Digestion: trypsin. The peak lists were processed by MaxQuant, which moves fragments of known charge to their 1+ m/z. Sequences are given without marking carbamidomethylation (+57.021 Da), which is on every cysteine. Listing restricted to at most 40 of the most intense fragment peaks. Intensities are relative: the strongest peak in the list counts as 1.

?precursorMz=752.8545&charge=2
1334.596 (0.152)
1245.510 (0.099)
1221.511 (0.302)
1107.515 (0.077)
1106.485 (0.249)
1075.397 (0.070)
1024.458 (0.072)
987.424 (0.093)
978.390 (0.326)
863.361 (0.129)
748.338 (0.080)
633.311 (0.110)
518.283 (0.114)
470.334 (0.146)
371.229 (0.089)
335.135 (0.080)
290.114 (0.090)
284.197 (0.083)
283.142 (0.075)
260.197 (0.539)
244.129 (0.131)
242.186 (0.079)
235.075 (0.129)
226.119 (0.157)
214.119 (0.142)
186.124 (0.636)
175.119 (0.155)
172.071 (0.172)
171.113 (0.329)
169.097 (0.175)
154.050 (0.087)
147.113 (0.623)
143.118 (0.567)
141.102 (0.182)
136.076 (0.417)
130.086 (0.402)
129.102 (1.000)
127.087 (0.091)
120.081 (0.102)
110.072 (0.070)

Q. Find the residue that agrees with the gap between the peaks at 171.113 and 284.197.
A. Here the gap is 113.084, a match for leucine or isoleucine (L/I) with its residue mass of 113.084.

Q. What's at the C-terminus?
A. Lysine (K)

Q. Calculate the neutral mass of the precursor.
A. The neutral mass is 1503.694 Da, from (m/z − 1.00728) × 2.

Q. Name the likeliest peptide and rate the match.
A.
1. GLLDKDDDDEELK	99%

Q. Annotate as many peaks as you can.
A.
- 129.102: y1-H2O
- 130.086: y1-NH3
- 143.118: a2
- 147.113: y1
- 171.113: b2
- 242.186: y2-H2O
- 244.129: internal DK
- 260.197: y2
- 284.197: b3
- 371.229: y3-H2O
- 518.283: y4
- 633.311: y5
- 748.338: y6
- 863.361: y7
- 978.390: y8
- 987.424: b9
- 1106.485: y9
- 1221.511: y10
- 1245.510: b11
- 1334.596: y11

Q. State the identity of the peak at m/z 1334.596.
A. m/z 1334.596 is labelled y11, which refers to the last 11 residues (LDKDDDDEELK), charge 1+.